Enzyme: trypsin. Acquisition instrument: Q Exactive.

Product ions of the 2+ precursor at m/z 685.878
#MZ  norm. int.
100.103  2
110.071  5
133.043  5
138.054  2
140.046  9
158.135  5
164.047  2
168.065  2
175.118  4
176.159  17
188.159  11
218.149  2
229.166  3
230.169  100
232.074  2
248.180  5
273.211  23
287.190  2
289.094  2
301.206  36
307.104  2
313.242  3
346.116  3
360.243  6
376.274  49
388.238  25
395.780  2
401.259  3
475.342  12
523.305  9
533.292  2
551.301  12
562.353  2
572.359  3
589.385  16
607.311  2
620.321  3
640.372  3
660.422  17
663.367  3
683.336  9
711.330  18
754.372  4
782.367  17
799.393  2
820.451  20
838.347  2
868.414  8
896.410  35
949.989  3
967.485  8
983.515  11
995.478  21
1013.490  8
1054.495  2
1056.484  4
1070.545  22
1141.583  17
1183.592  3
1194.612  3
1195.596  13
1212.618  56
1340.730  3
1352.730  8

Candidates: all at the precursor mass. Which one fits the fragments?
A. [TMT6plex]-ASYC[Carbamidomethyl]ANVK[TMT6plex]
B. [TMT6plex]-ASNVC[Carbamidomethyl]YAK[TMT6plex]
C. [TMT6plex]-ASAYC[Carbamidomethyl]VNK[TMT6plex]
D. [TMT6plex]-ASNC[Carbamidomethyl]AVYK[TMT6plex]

Option A, [TMT6plex]-ASYC[Carbamidomethyl]ANVK[TMT6plex]. Matched b and y ions by option: 14 for A, 6 for B, 8 for C and 6 for D.

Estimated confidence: 0.99
What each peak is:
376.274,y1
475.342,y2
589.385,y3
660.422,y4
820.451,y5
983.515,y6
1070.545,y7
301.206,b1
388.238,b2
551.301,b3
711.330,b4
782.367,b5
896.410,b6
995.478,b7
572.359,y3-NH3
533.292,b3-H2O
273.211,a1
360.243,a2
523.305,a3
683.336,a4
754.372,a5
868.414,a6
967.485,a7
232.074,int. C[Carbamidomethyl]A
346.116,int. C[Carbamidomethyl]AN
133.043,immonium C(cam)
230.169,cleaved tag